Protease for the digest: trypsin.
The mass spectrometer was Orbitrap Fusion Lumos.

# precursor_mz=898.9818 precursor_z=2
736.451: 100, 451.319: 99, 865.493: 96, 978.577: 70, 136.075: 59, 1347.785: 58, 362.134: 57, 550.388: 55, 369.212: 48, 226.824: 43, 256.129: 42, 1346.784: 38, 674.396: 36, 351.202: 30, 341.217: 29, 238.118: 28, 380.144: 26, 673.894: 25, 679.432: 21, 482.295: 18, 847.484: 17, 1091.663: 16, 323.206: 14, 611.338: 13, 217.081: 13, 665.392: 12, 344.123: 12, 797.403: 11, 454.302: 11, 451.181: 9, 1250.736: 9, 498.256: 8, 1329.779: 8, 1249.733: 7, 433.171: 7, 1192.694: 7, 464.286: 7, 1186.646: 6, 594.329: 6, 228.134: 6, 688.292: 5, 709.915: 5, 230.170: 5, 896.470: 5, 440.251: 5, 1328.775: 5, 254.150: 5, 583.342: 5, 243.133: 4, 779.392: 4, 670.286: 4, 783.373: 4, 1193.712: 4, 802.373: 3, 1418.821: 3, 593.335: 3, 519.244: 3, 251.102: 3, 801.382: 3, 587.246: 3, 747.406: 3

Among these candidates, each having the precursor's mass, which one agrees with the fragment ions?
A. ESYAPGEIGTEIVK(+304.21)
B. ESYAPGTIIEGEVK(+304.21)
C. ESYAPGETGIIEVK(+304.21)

Chosen: B (ESYAPGTIIEGEVK(+304.21)). Matched b and y ions: 9 for A, 13 for B and 10 for C.

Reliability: firm, 99%
Peak assignments:
y1: 451.319
y2: 550.388
y3: 679.432
y4: 736.451
y5: 865.493
y6: 978.577
y7: 1091.663
y9: 1249.733
y10: 1346.784
y10²⁺: 673.894
b2: 217.081
b3: 380.144
b4: 451.181
y5-H2O: 847.484
y10-H2O: 1328.775
b3-H2O: 362.134
b4-H2O: 433.171
b6-H2O: 587.246
b7-H2O: 688.292
b8-H2O: 801.382
internal PGT-H2O: 238.118
internal IE: 243.133
internal SY: 251.102
internal PGT: 256.129
internal PGTI: 369.212
internal PGTII: 482.295
internal PGTIIE: 611.338
immonium Y: 136.075
y10²⁺ iso1: 674.396
y9 iso1: 1250.736
y10 iso1: 1347.785